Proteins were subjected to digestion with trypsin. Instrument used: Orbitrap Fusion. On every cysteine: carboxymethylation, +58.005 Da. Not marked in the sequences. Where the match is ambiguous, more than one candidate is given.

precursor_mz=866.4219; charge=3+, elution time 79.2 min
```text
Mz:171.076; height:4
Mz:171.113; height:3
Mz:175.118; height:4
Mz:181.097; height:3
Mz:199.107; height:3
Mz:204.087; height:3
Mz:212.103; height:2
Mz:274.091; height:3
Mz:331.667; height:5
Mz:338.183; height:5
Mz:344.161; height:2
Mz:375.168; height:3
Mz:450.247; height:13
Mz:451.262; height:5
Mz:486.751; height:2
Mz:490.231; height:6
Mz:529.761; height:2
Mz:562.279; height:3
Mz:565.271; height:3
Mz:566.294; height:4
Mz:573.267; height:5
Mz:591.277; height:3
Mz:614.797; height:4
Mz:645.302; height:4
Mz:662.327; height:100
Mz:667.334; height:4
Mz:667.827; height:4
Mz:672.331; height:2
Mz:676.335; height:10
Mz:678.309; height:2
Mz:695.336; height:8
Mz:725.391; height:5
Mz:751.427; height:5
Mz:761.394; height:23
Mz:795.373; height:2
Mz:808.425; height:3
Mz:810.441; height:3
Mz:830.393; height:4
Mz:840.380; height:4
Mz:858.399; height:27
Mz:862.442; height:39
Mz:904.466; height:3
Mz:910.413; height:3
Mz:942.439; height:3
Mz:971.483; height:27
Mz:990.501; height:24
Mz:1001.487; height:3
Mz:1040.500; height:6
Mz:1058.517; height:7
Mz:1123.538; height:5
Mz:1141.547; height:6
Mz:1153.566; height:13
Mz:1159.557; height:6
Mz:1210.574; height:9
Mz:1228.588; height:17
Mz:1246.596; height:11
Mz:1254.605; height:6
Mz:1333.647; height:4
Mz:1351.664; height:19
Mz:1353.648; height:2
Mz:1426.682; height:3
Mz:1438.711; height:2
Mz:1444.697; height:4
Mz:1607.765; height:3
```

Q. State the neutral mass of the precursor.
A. Evaluating 3 × (m/z − 1.00728) gives 2596.244 Da.

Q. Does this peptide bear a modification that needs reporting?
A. No, none to report.

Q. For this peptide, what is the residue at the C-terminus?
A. Arginine (R)

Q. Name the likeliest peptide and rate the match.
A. LSHIDEYISTSPTYQTVPDFQR
Confidence: 99%
Alternative assignments: none in contention

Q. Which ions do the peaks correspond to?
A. 662.327 [y(5)], 862.442 [y(7)], 858.399 [b(7)], 971.483 [b(8)], 990.501 [y(8)], 761.394 [y(6)], 1351.664 [y(11)], 1228.588 [b(11)-18], 450.247 [y(3)], 1153.566 [y(9)], 1246.596 [b(11)], 676.335 [y(11)^2+], 695.336 [b(6)], 1058.517 [b(9)], 1040.500 [b(9)-18], 1254.605 [y(10)], 490.231 [internal-PTYQ], 1159.557 [b(10)], 1141.547 [b(10)-18], 338.183 [b(3)], 451.262 [b(4)], 331.667 [y(5)^2+], 614.797 [b(11)-18^2+], 645.302 [y(5)-17], 667.334 [y(11)-18^2+], 1444.697 [b(13)], 1333.647 [y(11)-18], 667.827 [y(11)-17^2+], 175.118 [y(1)], 566.294 [b(5)], 1426.682 [b(13)-18], 171.113 [internal-PT-28], 181.097 [internal-PT-18], 199.107 [internal-PT], 1607.765 [b(14)], 565.271 [y(4)], 591.277 [internal-PTYQT], 672.331 [b(12)^2+], 486.751 [y(8)-18^2+], 529.761 [b(9)^2+], 795.373 [b(14)-18^2+]